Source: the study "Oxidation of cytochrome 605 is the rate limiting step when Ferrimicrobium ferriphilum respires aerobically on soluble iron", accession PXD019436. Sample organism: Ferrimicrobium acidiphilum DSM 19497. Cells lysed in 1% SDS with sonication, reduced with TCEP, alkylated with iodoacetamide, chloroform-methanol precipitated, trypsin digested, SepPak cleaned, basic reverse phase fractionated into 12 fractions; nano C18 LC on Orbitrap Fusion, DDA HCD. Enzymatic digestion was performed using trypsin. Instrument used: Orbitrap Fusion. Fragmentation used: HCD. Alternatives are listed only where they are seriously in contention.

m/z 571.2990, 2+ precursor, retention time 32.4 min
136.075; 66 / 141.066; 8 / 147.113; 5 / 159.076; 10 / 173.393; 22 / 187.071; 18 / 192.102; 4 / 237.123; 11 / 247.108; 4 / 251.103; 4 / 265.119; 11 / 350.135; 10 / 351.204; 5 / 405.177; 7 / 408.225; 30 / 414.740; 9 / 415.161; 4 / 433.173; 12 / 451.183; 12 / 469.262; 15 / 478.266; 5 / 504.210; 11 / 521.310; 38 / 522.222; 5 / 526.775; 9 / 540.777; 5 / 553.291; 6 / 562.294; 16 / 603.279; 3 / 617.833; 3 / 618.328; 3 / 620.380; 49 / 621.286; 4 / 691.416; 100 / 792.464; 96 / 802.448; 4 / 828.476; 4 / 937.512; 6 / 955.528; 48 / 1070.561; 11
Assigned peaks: {"136.075": "Imm-Y", "147.113": "y1+", "159.076": "a2+", "187.071": "b2+", "237.123": "internal-YT-CO", "247.108": "internal-YT-H2O", "265.119": "internal-YT", "350.135": "b3+", "351.204": "y3+", "408.225": "y4+", "433.173": "b4-H2O+", "451.183": "b4+", "469.262": "y9-H2O++", "478.266": "y9++", "504.210": "b5-H2O+", "521.310": "y5+", "522.222": "b5+", "526.775": "y10-H2O++", "562.294": "prec-H2O++", "603.279": "b6-H2O+", "620.380": "y6+", "621.286": "b6+", "691.416": "y7+", "792.464": "y8+", "937.512": "y9-H2O+", "955.528": "y9+", "1070.561": "y10+"}
Call: ADYTAVIGGFK 99%
PTMs: none
Molecular formula: C53H80N12O16
Monoisotopic mass: 1140.5815 Da
Cleavages seen: 9 of 10
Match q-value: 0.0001
Observed mass: 1140.583 Da
Order not fixed by the main ion series: G9-F10